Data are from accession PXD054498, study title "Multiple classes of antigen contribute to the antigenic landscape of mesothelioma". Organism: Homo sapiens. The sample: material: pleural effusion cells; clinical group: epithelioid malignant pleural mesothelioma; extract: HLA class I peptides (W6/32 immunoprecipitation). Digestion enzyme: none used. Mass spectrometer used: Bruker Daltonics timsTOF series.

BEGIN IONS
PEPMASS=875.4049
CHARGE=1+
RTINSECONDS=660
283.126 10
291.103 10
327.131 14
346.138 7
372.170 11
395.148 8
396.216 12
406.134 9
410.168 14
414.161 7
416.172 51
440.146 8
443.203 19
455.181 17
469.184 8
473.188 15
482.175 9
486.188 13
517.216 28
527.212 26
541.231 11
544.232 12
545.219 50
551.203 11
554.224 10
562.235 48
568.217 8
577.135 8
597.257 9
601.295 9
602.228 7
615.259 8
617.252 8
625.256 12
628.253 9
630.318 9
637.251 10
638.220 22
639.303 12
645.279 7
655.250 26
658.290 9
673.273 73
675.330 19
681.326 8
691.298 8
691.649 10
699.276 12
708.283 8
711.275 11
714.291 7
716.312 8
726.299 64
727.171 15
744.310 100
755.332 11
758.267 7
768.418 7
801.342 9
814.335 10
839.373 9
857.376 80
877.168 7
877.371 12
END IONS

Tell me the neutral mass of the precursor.
The m/z less the proton mass (1.00728), all multiplied by 1, is 874.398 Da.

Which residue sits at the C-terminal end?
Residue: leucine or isoleucine (L/I).

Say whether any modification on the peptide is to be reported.
No, none to report.

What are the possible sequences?
AEGASEQAL (99%)

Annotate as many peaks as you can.
mz,ion
744.310,b(8)
857.376,precursor-18
673.273,b(7)
726.299,b(8)-18
416.172,b(5)
545.219,b(6)
517.216,a(6)
527.212,b(6)-18
655.250,b(7)-18
675.330,y(7)
443.203,y(4)-17
601.295,y(6)-17
658.290,y(7)-17
716.312,a(8)
645.279,a(7)

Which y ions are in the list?
y7.